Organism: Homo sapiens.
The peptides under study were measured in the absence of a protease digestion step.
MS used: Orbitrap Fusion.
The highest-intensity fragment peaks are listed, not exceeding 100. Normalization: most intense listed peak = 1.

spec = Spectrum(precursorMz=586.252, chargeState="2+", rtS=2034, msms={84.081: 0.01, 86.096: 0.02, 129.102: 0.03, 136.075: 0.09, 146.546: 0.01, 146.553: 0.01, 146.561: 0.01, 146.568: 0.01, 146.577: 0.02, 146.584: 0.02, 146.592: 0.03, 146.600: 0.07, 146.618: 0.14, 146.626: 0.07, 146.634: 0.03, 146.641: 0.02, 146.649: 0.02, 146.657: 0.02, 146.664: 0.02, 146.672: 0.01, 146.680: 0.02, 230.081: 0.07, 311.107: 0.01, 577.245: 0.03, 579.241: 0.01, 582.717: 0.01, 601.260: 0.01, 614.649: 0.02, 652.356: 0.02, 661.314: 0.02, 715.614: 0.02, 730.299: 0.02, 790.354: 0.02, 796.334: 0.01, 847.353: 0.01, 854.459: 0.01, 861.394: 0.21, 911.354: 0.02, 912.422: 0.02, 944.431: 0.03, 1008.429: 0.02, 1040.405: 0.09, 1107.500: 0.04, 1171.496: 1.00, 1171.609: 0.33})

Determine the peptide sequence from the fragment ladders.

Charge 2+ and m/z 586.252 put the neutral mass of the precursor at 1170.489 Da.

y ladder, starting at 19.018 for water plus a proton, read from the C-terminus:
y(n) 661.314: +642.296 = a gap (residues unknown)
y(n) 790.354: +129.040 = E
y(n) 861.394: +71.040 = A
y(n) 1008.429: +147.035 = M(+15.99)
MH+ exceeds the last y ion by 163.07, corresponding to Y

b ladder as read from the N-terminus, with a proton (1.007) as the base:
b2 311.107: +310.100 = a gap that could be M(+15.99) + Y
b(n) 796.334: +485.227 = a gap (residues unknown)
b(n) 911.354: +115.020 = D
b(n) 1040.405: +129.051 = E
Gap between the last b ion and the whole peptide (MH+, less water): 113.08 = L/I

Joining the ladders at b 796.334 and y 661.314: 285.14 = a gap that could be E + R, or V + W

What the steps support is YM[Oxidation]AE<gap 285.14>DEL; they leave the rest open. Mass does not tell L from I, so L stands for either.

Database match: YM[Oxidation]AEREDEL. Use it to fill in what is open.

RE accounts for the 285.14 gap (calc. 285.144).
Total: 1170.486 Da calculated, 1170.489 Da from the precursor.

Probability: 99%
Assignments: 86.10 (immonium L/I); 136.08 (immonium Y); 311.11 (b2); 577.25 (precursor-H2O 2+); 661.31 (y5); 790.35 (y6); 796.33 (b6); 847.35 (b7-CH4SO); 861.39 (y7); 911.35 (b7); 944.43 (y8-CH4SO); 1008.43 (y8); 1040.41 (b8); 1171.50 (precursor)